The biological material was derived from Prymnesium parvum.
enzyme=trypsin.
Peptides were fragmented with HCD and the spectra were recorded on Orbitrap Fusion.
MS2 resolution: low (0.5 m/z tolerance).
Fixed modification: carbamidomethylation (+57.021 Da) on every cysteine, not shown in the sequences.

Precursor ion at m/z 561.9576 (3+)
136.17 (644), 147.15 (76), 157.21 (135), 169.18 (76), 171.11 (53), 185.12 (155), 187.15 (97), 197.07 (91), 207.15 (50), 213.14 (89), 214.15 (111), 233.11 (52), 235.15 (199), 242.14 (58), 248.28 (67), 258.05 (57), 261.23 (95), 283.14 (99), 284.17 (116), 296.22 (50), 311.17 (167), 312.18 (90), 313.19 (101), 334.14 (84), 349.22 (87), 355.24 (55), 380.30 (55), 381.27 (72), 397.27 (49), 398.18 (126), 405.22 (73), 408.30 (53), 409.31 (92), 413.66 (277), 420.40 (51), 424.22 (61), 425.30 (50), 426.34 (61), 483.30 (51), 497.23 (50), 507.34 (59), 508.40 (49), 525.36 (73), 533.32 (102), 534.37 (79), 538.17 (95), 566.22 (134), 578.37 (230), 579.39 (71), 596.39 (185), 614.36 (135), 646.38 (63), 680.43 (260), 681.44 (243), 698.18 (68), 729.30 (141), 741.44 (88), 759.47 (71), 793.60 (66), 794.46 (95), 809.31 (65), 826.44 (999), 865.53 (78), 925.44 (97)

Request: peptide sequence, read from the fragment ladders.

The neutral mass calculated from the precursor m/z 561.9576 and charge 3+ is 1682.851 Da.

y fragments, read from the C-terminus, starting with one water and one proton (19.018):
y1 147.15: +128.13 = K/Q
y2 261.23: +114.08 = N
y3 398.18: +136.95 = H
y5 614.36: +216.18 = a gap that could be D + T, or E + S
y6 729.30: +114.94 = D
y7 826.44: +97.14 = P
y8 925.44: +99.00 = V
Delta (MH+ - last y): 758.42 = residues left unassigned

From a start of one proton (1.007), the b ions read from the N-terminal end:
b2 242.14: +241.13 = a gap that could be K/Q + L/I
b3 313.19: +71.05 = A
b4 426.34: +113.15 = L/I
b5 525.36: +99.02 = V
b6 596.39: +71.03 = A
b7 759.47: +163.08 = Y

So far the sequence reads [241.13]ALVAYVPD[216.18]HN(K/Q), with masses in place of the unread parts. Read L as L or I.

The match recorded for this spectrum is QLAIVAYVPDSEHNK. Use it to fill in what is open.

241.13: QL, 241.143 by calculation
216.18: SE, 216.075 by calculation
Peptide mass: 1682.863 Da (calculated).

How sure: 99%
Peak labels:
ion	m/z
Y immonium	136.17
y1	147.15
b3^2	157.21
a2	214.15
b2	242.14
y2	261.23
b3-NH3	296.22
b3	313.19
y3	398.18
b4-H2O	408.30
b4-NH3	409.31
y7^2	413.66
b4	426.34
b5-H2O	507.34
b5	525.36
b6-H2O	578.37
b6	596.39
y5	614.36
y6	729.30
b7-H2O	741.44
b7	759.47
y7-NH3	809.31
y7	826.44
y8	925.44